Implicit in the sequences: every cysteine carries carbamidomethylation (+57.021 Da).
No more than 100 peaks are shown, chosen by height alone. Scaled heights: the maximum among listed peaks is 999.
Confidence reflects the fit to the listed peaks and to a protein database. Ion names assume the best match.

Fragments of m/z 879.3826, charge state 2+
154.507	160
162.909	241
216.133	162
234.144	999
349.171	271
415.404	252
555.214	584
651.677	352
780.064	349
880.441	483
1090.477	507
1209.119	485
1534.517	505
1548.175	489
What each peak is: {"234.144": "y2", "349.171": "y3", "1090.477": "y10", "555.214": "b6", "216.133": "y2-H2O"}
Assignment: STGGHDLASGEFSYDSK
Estimated probability: 90%
Molecular formula: C74H108N20O30; Calculated monoisotopic mass: 1756.7540 Da; Precursor mass error: -1.9 ppm; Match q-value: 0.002; Observed mass: 1756.751 Da; Residues the ladder does not order: S1-D6, A8-Y14, S16-K17

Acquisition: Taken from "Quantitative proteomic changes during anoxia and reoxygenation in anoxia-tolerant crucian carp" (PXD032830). Protein digestion was performed with trypsin. These spectra were measured on Q Exactive.